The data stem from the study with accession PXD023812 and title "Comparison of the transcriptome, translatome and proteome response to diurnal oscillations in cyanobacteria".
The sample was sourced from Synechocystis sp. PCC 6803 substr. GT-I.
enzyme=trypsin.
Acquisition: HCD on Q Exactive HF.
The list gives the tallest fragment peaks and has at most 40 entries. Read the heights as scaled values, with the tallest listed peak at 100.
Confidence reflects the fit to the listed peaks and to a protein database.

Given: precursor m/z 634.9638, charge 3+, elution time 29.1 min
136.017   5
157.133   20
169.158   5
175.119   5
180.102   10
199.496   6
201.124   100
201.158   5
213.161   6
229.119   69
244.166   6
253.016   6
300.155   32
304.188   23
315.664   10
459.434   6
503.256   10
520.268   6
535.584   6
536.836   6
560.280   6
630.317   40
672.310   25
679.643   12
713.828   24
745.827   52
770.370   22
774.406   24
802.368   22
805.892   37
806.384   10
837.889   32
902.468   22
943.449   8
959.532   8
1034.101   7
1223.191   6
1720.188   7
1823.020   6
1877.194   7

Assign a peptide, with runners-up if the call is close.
{"DLAIM[+15.9949]C[+57.0215]GSHQGTIEQAR": "99%"}

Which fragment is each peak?
y1 = 175.119, y4 = 503.256, y7 = 774.406, y8 = 902.468, y9^2 = 520.268, y12^2 = 672.310, y13^2 = 745.827, y14^2 = 802.368, y15^2 = 837.889, b2 = 229.119, b3 = 300.155, b5 = 560.280, y13-CH4SO^2 = 713.828, y14-CH4SO^2 = 770.370, y15-CH4SO^2 = 805.892, a2 = 201.124

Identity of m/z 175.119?
Ion: y1. m/z: 175.119. Corresponds to the last residue (R), charge 1+.

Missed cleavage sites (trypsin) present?
No missed cleavages.